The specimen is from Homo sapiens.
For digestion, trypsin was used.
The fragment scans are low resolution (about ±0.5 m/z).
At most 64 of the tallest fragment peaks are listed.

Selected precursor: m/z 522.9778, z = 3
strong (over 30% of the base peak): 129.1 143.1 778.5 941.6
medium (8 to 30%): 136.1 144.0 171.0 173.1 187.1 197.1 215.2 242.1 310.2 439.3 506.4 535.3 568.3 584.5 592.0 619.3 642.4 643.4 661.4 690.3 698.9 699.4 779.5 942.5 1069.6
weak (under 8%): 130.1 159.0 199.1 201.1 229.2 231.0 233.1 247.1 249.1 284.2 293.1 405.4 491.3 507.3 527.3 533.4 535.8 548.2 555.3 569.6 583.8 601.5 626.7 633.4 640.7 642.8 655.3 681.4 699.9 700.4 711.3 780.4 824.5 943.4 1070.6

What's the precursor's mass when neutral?
1565.912 Da, calculated as (m/z − 1.00728) × 3.

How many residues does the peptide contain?
14 amino acid residues.

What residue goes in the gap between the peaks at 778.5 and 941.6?
The observed gap, 163.1, agrees with the residue mass of tyrosine (Y), 163.1.

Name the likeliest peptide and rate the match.
* GILTLKYPIEHGII (0.99)

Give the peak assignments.
136.1 [Y immonium], 143.1 [a2], 171.0 [b2], 439.3 [y4], 535.3 [y9^2], 568.3 [y5], 592.0 [y10^2], 642.4 [y11^2], 681.4 [y6], 698.9 [y12^2], 778.5 [y7], 779.5 [y7 13C], 941.6 [y8], 942.5 [y8 13C], 1069.6 [y9], 1070.6 [y9 13C]

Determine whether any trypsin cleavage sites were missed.
1, after K6.

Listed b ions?
b2.